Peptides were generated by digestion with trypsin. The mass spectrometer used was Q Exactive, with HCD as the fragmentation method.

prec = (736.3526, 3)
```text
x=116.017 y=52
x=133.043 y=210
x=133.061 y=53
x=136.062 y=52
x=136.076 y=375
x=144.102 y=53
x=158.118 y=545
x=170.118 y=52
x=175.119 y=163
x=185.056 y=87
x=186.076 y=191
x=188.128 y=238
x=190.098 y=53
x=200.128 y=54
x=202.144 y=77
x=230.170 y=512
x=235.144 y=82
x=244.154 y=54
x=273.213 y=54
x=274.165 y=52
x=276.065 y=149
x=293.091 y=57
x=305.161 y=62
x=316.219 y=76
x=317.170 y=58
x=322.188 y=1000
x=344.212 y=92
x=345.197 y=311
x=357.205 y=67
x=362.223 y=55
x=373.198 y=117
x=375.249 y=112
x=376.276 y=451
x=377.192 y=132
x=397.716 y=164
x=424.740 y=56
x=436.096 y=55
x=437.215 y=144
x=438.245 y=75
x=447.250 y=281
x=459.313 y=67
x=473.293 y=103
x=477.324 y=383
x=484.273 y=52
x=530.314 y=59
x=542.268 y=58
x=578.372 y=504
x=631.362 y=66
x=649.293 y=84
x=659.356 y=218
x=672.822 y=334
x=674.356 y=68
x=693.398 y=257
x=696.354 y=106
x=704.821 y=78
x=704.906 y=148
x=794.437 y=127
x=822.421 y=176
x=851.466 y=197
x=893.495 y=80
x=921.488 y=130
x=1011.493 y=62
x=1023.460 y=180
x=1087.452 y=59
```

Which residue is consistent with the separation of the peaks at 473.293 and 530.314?
The gap comes to 57.021. The residue that fits is glycine (G), residue mass 57.021.

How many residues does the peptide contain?
The peptide has 15 residues.

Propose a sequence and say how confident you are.
  DK(tmt)GEYVC(cam)DC(cam)GTDTTK(tmt) (99%)

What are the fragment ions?
133.043 = imm(C(cam)), 136.076 = imm(Y), 230.170 = intact tag, 376.276 = y1, 436.096 = internal-C(cam)DC(cam), 459.313 = y2-H2O, 473.293 = b2, 477.324 = y2, 530.314 = b3, 578.372 = y3, 631.362 = a4, 659.356 = b4, 693.398 = y4, 822.421 = b5, 851.466 = y6, 893.495 = a6, 921.488 = b6, 1011.493 = y7

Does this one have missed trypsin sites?
n = 1; after K2.